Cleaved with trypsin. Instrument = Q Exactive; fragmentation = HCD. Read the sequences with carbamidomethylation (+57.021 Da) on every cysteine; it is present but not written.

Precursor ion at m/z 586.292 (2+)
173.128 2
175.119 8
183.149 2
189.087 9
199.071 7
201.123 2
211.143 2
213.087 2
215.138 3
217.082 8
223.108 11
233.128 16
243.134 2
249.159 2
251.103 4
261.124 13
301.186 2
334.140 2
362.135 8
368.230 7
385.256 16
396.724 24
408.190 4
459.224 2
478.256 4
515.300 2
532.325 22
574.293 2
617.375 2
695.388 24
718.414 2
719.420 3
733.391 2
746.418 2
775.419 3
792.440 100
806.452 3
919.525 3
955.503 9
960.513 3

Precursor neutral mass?
Evaluating 2 × (m/z − 1.00728) gives 1170.569 Da.

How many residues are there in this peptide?
Residues: 9.

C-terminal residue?
R, arginine.

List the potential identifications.
DTYPYFPLR (confidence 99%)

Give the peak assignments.
y1: 175.119
int. PL-CO: 183.149
a2: 189.087
b2-H2O: 199.071
int. PL: 211.143
b2: 217.082
int. YP-CO: 233.128
int. YP: 261.124
b3-H2O: 362.135
y3-NH3: 368.230
y3: 385.256
y6(2+): 396.724
int. PYF: 408.190
y7(2+): 478.256
y4-NH3: 515.300
y4: 532.325
y5: 695.388
y6-NH3: 775.419
y6: 792.440
y7: 955.503

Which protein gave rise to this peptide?
NADH-quinone oxidoreductase subunit C/D 1 (nuoC1, O66826), residues 153 to 161.

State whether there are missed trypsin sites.
None present.

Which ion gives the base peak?
The m/z 792.440 peak is y6, meaning the last 6 residues (PYFPLR), charge 1+.